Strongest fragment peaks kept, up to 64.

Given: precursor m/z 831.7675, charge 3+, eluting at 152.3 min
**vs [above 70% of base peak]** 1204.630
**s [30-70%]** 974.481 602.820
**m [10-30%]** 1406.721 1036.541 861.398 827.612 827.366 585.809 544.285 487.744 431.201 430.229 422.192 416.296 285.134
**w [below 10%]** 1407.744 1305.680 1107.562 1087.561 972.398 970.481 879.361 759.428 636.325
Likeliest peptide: FHHPENVLITTPANYVEDLRK
Estimated confidence: 0.99
Could also be: -
Monoisotopic mass: 2492.2812 Da; Error: -0.2 ppm; Cleavages seen: 10 of 20; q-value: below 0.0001
Ions assigned: y10 1204.630 | y10^2+ 602.820 | b8 974.481 | b8^2+ 487.744 | b2 285.134 | b3 422.192 | b7^2+ 431.201 | b7 861.398 | y12 1406.721 | y8 1036.541 | b10-H2O^2+ 585.809 | b9^2+ 544.285 | y3 416.296 | b9 1087.561 | y6 759.428 | y11 1305.680 | b11-H2O^2+ 636.325

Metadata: Source organism: Pseudomonas putida KT2440. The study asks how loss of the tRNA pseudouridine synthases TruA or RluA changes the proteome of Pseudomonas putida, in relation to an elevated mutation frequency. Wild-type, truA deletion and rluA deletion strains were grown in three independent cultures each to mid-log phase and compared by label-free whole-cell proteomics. Cells grown in M9 glucose + casamino acids to mid-log (OD580 ~1.0); whole-cell proteome trypsin digested; label-free LC-MS/MS on Agilent 1200 nanoLC with LTQ Orbitrap XL; MaxQuant/Perseus quantification. Conditions of this sample: strain: PaW85 (KT2440 isogenic); material: whole cells; genotype: wild type; medium: M9 glucose + casamino acids; time: mid-log phase. Digestion was done with trypsin. What were the spectra measured on? LTQ Orbitrap XL.